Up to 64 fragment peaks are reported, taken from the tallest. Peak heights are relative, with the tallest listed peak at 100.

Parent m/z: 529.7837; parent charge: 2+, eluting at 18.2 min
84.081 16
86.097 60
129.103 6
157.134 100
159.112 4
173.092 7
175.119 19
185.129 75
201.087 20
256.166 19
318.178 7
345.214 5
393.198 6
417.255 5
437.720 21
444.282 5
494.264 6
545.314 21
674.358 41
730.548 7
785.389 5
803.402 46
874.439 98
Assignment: ALAEEQK(+114.04)R
Match probability: 99%
Other candidates: none
Calculated monoisotopic mass: 1057.5516 Da | Intensity explained: 92% | Backbone bonds with an ion: 7 of 7 | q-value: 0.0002 | Species: Mus musculus | Observed mass: 1057.553 Da | Residues whose order the peaks leave open: none
Ions assigned:
84.081 16 n/a
86.097 60 imm. L/I
129.103 6 n/a
157.134 100 a2
159.112 4 n/a
173.092 7 int(AE-28)
175.119 19 y1
185.129 75 b2
201.087 20 int(AE)
256.166 19 b3
318.178 7 n/a
345.214 5 n/a
393.198 6 y5-18(2+)
417.255 5 y2
437.720 21 y6(2+)
444.282 5 n/a
494.264 6 y7(2+)
545.314 21 y3
674.358 41 y4
730.548 7 n/a
785.389 5 y5-18
803.402 46 y5
874.439 98 y6

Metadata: The sample material stems from Mus musculus. Peptides were produced with trypsin as the protease. The fragmentation method was HCD, and the measurements were made on Q Exactive.